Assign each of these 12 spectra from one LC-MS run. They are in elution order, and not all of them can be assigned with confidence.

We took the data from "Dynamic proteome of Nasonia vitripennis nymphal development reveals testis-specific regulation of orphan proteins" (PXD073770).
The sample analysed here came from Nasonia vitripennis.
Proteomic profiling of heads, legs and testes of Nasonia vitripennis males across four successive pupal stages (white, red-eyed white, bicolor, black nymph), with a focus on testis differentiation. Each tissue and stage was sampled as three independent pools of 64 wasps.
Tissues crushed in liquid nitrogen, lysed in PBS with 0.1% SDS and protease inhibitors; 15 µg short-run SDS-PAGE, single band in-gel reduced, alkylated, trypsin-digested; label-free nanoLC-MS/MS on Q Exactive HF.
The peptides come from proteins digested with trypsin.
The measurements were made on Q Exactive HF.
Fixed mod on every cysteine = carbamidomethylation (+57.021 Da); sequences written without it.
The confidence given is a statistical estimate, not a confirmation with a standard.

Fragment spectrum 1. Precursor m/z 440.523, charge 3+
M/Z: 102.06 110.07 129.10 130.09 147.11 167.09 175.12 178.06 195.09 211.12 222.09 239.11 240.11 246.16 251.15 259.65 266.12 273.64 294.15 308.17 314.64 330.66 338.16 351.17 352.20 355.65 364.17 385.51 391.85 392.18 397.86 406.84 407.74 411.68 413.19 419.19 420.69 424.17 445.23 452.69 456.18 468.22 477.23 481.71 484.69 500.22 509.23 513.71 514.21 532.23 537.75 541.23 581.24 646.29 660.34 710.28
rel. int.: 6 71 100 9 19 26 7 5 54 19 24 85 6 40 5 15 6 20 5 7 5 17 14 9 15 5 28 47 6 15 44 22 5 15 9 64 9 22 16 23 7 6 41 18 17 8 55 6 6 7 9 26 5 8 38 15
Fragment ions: 102.06 is immonium E | 110.07 is immonium H | 129.10 is y1-H2O | 130.09 is y1-NH3 | 147.11 is y1 | 211.12 is a2 | 239.11 is b2 | 273.64 is b5++ | 294.15 is y2 | 308.17 is int. HLG | 338.16 is b6++ | 351.17 is y3 | 352.20 is b3 | 406.84 is y10+++ | 419.19 is precursor-CH4SO+++ | 424.17 is y7-CH4SO++ | 445.23 is int. HLGH | 452.69 is y8-CH4SO++ | 456.18 is y7++ | 484.69 is y8++ | 509.23 is y9-CH4SO++ | 513.71 is b9++ | 514.21 is b9++ iso1 | 532.23 is y9-H2O++ | 541.23 is y9++ | 581.24 is y5-CH4SO | 710.28 is y6-CH4SO
Ranked matches:
1. THLGHEM(diox)MGM(ox)K - 45%
2. THLGHEMM(diox)GM(ox)K - 45%
Organism: Nasonia vitripennis
Observed mass: 1318.547 Da

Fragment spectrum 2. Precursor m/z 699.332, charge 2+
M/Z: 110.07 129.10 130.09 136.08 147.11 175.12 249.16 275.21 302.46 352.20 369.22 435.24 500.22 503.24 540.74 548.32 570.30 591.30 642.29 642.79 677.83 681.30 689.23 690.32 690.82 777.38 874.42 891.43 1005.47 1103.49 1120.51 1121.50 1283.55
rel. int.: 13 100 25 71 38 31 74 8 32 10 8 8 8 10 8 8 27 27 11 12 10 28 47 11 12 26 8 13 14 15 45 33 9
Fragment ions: 129.10 is y1-H2O | 130.09 is y1-NH3 | 136.08 is immonium Y | 147.11 is y1 | 249.16 is a2 | 275.21 is y2 | 435.24 is y3 | 503.24 is y9++ | 548.32 is y4 | 642.29 is y11++ | 642.79 is y11++ iso1 | 690.32 is precursor-NH3++ | 690.82 is precursor-NH3++ iso1 | 777.38 is y7 | 874.42 is y8-NH3 | 891.43 is y8 | 1005.47 is y9 | 1103.49 is y10-NH3 | 1120.51 is y10 | 1283.55 is y11
Ranked matches:
1. IYDNNGGDICKK at M+1 - 99%
Mods: only the fixed ones
Organism: Nasonia vitripennis
Observed mass: 1396.649 Da (M+1 peak)
Stretches of unproven order: G6-D8

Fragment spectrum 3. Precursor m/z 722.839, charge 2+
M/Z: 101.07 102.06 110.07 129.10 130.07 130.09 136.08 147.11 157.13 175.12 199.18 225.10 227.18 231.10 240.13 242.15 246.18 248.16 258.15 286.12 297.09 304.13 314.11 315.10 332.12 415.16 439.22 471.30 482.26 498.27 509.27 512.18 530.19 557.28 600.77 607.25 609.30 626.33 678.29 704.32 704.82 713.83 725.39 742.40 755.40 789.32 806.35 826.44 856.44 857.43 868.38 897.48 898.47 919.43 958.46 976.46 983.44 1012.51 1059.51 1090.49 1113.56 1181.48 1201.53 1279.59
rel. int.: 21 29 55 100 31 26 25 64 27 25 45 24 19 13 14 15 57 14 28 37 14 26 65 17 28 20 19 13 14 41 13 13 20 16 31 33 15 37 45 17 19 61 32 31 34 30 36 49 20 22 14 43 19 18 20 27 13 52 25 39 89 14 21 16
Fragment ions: 101.07 is immonium Q | 102.06 is a1 | 110.07 is immonium H | 129.10 is y1-H2O | 130.09 is y1-NH3 | 147.11 is y1 | 246.18 is y2 | 304.13 is a2 | 314.11 is b2-H2O | 332.12 is b2 | 415.16 is b3-H2O | 498.27 is y4 | 530.19 is b4-H2O | 557.28 is y10++ | 609.30 is y5-NH3 | 626.33 is y5 | 713.83 is precursor-H2O++ | 725.39 is y6 | 826.44 is y7 | 897.48 is y8 | 1012.51 is y9 | 1113.56 is y10 | 1181.48 is b10-H2O
Ranked matches:
1. EW(ox)TDATVQHDVK - 75%
Observed mass: 1443.663 Da

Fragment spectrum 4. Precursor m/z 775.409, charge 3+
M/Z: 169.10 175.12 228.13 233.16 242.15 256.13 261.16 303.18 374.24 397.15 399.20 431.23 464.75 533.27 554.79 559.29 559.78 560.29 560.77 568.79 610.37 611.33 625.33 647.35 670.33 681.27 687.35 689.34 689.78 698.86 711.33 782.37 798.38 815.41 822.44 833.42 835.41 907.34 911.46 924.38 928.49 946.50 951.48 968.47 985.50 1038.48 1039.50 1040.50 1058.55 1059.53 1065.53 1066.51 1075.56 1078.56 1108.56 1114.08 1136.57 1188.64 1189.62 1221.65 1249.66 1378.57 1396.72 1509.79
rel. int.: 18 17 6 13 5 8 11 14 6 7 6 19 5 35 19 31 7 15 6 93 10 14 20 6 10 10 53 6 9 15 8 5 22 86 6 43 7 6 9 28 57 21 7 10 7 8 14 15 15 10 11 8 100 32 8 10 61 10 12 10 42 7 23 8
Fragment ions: 169.10 is b2 | 175.12 is y1 | 228.13 is a3 | 233.16 is int. IF-CO | 242.15 is int. IQ | 256.13 is b3 | 261.16 is int. IF | 303.18 is y2 | 431.23 is y3 | 464.75 is y7++ | 533.27 is b10++ | 559.29 is y4 | 559.78 is b11-H2O++ | 568.79 is b11++ | 610.37 is b6 | 625.33 is b12++ | 670.33 is y5-NH3 | 687.35 is y5 | 698.86 is b13++ | 798.38 is y6-NH3 | 815.41 is y6 | 822.44 is b8 | 911.46 is y7-NH3 | 928.49 is y7 | 951.48 is b9 | 985.50 is y16++ | 1058.55 is y8-NH3 | 1065.53 is b10 | 1075.56 is y8 | 1078.56 is y18++ | 1114.08 is y19++ | 1136.57 is b11 | 1188.64 is y9 | 1221.65 is a12 | 1249.66 is b12 | 1396.72 is b13 | 1509.79 is b14
Ranked matches:
1. PASVVRPDENAIFIQQQQQR - 99%
Mods: none
Organism: Nasonia vitripennis
Observed mass: 2323.205 Da
Stretches of unproven order: V5-R6, P7-D8

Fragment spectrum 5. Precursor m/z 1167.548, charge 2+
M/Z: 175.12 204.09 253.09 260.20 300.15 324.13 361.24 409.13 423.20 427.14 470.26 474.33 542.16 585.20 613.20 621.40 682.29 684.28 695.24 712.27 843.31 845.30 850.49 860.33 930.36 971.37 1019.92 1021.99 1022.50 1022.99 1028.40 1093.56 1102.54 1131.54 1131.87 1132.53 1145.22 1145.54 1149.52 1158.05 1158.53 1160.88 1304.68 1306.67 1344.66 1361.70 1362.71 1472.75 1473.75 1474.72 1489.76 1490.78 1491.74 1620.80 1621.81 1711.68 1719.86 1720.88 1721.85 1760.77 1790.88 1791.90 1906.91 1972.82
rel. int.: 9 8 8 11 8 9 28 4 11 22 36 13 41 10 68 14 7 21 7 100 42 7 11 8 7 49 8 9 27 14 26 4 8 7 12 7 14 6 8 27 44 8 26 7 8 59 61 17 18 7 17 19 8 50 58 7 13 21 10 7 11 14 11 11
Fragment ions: 253.09 is int. HD | 260.20 is y2 | 324.13 is int. HDA | 361.24 is y3 | 409.13 is b3-H2O | 423.20 is int. HDAV | 427.14 is b3 | 474.33 is y4 | 542.16 is b4 | 585.20 is a5 | 613.20 is b5 | 621.40 is y5 | 684.28 is a6 | 712.27 is b6 | 843.31 is b7 | 850.49 is y7 | 971.37 is b8 | 1021.99 is y18++ | 1028.40 is b9 | 1304.68 is y11 | 1344.66 is y12-NH3 | 1361.70 is y12 | 1362.71 is y12 iso1 | 1472.75 is y13-NH3 | 1473.75 is y13-NH3 iso1 | 1489.76 is y13 | 1490.78 is y13 iso1 | 1620.80 is y14 | 1621.81 is y14 iso1 | 1711.68 is b15 | 1719.86 is y15 | 1720.88 is y15 iso1
Ranked matches:
1. CEHDAVMQGPNNETQFLTIK at M+2 - 99%
Mods: only the fixed ones
Observed mass: 2333.081 Da (M+2 peak)
Stretches of unproven order: C1-E2, P10-E13, T14-Q15, I19-K20

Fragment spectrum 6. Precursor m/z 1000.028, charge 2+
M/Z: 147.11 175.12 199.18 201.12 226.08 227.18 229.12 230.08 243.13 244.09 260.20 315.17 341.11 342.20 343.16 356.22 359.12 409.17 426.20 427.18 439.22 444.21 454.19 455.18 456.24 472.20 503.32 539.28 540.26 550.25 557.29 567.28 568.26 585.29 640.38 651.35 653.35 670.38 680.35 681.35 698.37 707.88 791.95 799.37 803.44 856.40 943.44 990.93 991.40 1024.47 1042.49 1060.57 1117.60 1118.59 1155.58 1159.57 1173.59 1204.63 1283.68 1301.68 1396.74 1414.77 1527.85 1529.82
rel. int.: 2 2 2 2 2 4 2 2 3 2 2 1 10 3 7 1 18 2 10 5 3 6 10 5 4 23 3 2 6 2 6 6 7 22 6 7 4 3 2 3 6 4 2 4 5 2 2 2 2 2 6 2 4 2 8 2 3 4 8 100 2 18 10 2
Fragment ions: none made
Ranked matches: not identified
Observed mass: 1998.041 Da

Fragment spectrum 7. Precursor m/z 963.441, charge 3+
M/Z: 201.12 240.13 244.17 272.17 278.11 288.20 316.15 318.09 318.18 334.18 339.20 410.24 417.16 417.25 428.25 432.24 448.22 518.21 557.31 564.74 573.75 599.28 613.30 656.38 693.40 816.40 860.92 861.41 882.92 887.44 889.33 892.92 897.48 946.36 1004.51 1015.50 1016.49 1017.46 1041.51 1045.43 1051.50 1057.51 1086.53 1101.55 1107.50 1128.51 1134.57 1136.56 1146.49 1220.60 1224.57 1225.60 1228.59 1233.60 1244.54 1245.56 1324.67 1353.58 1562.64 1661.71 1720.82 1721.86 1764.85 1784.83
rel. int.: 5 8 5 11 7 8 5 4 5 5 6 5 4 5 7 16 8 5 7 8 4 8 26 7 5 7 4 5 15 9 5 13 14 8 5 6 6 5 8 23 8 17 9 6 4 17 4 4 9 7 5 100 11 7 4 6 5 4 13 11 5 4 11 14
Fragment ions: 201.12 is int. VT | 288.20 is y2 | 316.15 is int. TVD | 318.09 is int. DSD | 417.16 is int. VDSD | 417.25 is y3 | 564.74 is b10-H2O++ | 573.75 is b10++ | 613.30 is y10++ | 693.40 is y5 | 897.48 is y7 | 1045.43 is b9 | 1057.51 is y8 | 1146.49 is b10 | 1225.60 is y10 | 1245.56 is b11 | 1324.67 is y11 | 1562.64 is b14 | 1661.71 is b15
Ranked matches:
1. YWHADSEGVTVDSDVPACGFYLELR at M+2 - 99%
Mods: only the fixed ones
Organism: Nasonia vitripennis
Observed mass: 2887.301 Da (M+2 peak)
Stretches of unproven order: Y1-V9, D12-D14, P16-A17, G19-F20, Y21-L22, L24-R25

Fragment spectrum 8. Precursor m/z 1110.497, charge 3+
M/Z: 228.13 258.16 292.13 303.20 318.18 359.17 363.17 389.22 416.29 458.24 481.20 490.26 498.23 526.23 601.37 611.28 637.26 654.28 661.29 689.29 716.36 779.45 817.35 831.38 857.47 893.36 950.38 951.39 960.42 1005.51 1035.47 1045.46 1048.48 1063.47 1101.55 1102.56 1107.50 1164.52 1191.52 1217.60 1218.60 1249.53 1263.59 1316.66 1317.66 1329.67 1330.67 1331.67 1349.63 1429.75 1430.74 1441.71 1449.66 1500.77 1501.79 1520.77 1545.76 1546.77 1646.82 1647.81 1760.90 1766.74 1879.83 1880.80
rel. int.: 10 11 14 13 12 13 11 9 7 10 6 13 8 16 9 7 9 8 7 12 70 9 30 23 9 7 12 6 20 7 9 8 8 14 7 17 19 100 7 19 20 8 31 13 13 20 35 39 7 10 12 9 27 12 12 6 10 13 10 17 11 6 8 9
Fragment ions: 292.13 is b3 | 318.18 is y3 | 363.17 is int. AYQ | 389.22 is y4 | 490.26 is y5 | 498.23 is a5 | 526.23 is b5 | 689.29 is b6 | 716.36 is y7 | 817.35 is b7 | 831.38 is y8 | 960.42 is y9 | 1107.50 is y10 | 1164.52 is y11 | 1191.52 is b10 | 1263.59 is y12 | 1449.66 is y13 | 1766.74 is b17 | 1879.83 is b18
Ranked matches:
1. YGAYAYQPYNSGTGTDGIWVGFEDPETAGNK at M+1 - 95%
Mods: none
Organism: Nasonia vitripennis
Observed mass: 3328.469 Da (M+1 peak)
Stretches of unproven order: Y1-A3, Y4-A5, P8-N10, S11-G17, P25-E26, G29-K31

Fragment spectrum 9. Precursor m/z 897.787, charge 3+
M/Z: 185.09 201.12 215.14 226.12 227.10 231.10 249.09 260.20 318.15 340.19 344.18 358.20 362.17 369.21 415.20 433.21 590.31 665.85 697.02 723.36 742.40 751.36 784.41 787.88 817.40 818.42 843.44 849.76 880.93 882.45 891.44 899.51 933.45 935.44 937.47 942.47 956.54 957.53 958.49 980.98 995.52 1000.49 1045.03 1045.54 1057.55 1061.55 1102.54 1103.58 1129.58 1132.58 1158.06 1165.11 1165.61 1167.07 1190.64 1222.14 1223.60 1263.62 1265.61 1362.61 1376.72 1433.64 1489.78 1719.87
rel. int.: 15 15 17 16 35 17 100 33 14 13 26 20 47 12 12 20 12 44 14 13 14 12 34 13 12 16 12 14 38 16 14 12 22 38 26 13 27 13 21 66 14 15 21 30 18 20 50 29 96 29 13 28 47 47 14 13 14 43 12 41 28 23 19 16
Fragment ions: 185.09 is b2-CH4SO | 249.09 is b2 | 260.20 is y2 | 358.20 is y3-NH3 | 362.17 is b3 | 369.21 is b4-CH4SO | 415.20 is b4-H2O | 433.21 is b4 | 590.31 is y6 | 818.42 is y8 | 933.45 is y9 | 1061.55 is y10 | 1129.58 is y21++ | 1132.58 is y11 | 1165.11 is y22++ | 1165.61 is y22++ iso1 | 1263.62 is y12 | 1376.72 is y13 | 1489.78 is y14 | 1719.87 is y16
Ranked matches:
1. M(ox)TLAPDVNLTELIMAKDDLSGADIK at M+1 - 50%
2. M(ox)TLAPDVN(deam)LTELIMAKDDLSGADIK - 35%
Organism: Nasonia vitripennis
Observed mass: 2690.339 Da (M+1 peak)

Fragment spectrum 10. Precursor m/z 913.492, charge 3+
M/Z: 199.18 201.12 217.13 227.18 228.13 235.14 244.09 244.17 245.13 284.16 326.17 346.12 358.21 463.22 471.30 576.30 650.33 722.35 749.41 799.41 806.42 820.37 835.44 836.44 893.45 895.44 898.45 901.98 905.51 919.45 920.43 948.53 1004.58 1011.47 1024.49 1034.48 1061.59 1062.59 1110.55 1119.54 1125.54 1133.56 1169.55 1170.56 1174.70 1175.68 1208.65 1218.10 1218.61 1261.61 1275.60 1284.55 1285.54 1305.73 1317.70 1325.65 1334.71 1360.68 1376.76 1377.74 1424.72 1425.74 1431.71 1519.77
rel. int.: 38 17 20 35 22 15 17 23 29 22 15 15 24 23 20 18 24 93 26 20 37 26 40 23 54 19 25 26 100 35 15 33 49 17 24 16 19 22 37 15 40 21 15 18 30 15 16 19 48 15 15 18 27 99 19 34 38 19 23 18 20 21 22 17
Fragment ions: 244.17 is y2 | 358.21 is int. PFL | 463.22 is int. FSLD | 471.30 is int. PFLL | 722.35 is y6 | 835.44 is y7 | 948.53 is y8 | 1034.48 is b9 | 1061.59 is y9 | 1062.59 is y9 iso1 | 1133.56 is b10 | 1208.65 is y10 | 1261.61 is b11 | 1305.73 is y11 | 1360.68 is b12 | 1376.76 is y12 | 1431.71 is b13
Ranked matches:
1. SKNNFSLDQVQVAPFLLLPSMYPK at M+2 - 90%
Mods: none
Organism: Nasonia vitripennis
Observed mass: 2737.454 Da (M+2 peak)
Stretches of unproven order: S1-Q9, P19-Y22, P23-K24

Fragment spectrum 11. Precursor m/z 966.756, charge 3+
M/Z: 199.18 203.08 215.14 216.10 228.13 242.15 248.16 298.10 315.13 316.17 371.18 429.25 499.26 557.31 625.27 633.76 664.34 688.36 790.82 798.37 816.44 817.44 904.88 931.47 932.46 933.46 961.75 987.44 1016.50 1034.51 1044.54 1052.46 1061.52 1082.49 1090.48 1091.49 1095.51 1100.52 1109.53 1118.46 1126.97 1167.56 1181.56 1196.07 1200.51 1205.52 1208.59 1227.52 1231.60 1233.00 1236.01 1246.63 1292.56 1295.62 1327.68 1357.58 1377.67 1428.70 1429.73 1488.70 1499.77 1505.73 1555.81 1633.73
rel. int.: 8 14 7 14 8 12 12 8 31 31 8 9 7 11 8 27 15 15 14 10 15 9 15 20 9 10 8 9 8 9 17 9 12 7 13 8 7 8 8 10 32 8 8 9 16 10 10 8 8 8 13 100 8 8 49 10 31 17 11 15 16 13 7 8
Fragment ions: 248.16 is y2 | 298.10 is b3-NH3 | 315.13 is b3 | 316.17 is int. AFP | 371.18 is int. PLC | 429.25 is int. LAFP | 499.26 is b5 | 798.37 is y6 | 1016.50 is b9 | 1090.48 is y8 | 1095.51 is b10-H2O | 1118.46 is y17-NH3++ | 1126.97 is y17++ | 1200.51 is y18++ | 1205.52 is y9 | 1227.52 is y19-NH3++ | 1236.01 is y19++ | 1292.56 is y20++
Ranked matches:
1. GQELAFPLCPDWQIDYESYNWTK + a potassium ion in place of a proton (+37.956 Da) (site open) - 40%
Observed mass: 2897.246 Da

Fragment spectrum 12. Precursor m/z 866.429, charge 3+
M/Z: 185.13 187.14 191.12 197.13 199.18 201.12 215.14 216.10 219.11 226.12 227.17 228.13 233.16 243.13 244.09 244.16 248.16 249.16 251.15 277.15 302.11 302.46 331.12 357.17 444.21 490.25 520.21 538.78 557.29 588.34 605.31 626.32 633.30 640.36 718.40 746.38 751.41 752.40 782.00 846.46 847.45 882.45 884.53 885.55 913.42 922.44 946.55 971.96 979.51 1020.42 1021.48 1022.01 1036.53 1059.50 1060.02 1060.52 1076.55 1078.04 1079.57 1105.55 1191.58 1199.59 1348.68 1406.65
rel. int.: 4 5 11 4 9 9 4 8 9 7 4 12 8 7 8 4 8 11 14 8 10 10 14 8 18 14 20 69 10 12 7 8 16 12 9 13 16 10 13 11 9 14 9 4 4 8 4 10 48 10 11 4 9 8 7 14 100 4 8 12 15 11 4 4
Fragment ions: 185.13 is int. AL | 191.12 is a2 | 199.18 is int. IL-CO | 201.12 is int. LS | 215.14 is int. EL-CO | 216.10 is int. SQ | 219.11 is b2 | 227.17 is int. IL | 243.13 is int. EL | 244.09 is int. NE | 302.11 is int. WD | 331.12 is int. SNE | 357.17 is int. NEL | 444.21 is int. LSNE | 490.25 is y8++ | 520.21 is b4 | 538.78 is y9++ | 588.34 is y5 | 633.30 is b5 | 746.38 is b6 | 751.41 is y6 | 882.45 is y7 | 979.51 is y8 | 1076.55 is y9 | 1191.58 is y10
Ranked matches:
1. AFWDILSNELSQDPPMYTQALR at M+2 - 95%
Mods: none
Organism: Nasonia vitripennis
Observed mass: 2596.265 Da (M+2 peak)
Stretches of unproven order: A1-F2, W3-D4, S7-Q12, T18-R22